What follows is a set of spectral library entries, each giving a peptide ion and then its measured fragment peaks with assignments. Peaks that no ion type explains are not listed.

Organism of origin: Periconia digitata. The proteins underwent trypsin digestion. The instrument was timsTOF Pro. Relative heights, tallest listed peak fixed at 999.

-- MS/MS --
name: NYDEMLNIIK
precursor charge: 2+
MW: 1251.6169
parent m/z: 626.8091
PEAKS
250.116|97 = a2
260.199|30 = y2
261.082|25 = b2-NH3
278.111|20 = b2
376.108|23 = b3-NH3
393.136|19 = b3
487.317|52 = y4
489.198|53 = internal-DEML
522.177|54 = b4
600.404|198 = y5
731.441|268 = y6
842.473|28 = y7-H2O
860.482|378 = y7
880.349|57 = b7
975.513|999 = y8
1138.576|160 = y9
Match probability: 0.99

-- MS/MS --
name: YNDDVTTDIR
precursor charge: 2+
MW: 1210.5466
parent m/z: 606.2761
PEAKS
393.136|89 = b3
403.222|64 = y3
491.135|113 = b4-NH3
504.272|347 = y4
508.166|117 = b4
597.262|134 = parent-H2O++
597.761|196 = parent-NH3++
704.391|822 = y6
819.415|559 = y7
934.443|999 = y8
1048.490|709 = y9
Match probability: 0.99

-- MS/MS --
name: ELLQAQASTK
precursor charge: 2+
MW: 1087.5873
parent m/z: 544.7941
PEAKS
335.189|75 = y3
356.214|24 = b3
406.225|190 = y4
534.282|200 = y5
537.296|57 = b5-H2O
587.308|30 = y6-H2O
605.318|973 = y6
715.371|146 = y7-H2O
716.347|613 = y7-NH3
733.379|786 = y7
846.462|999 = y8
Match probability: 0.99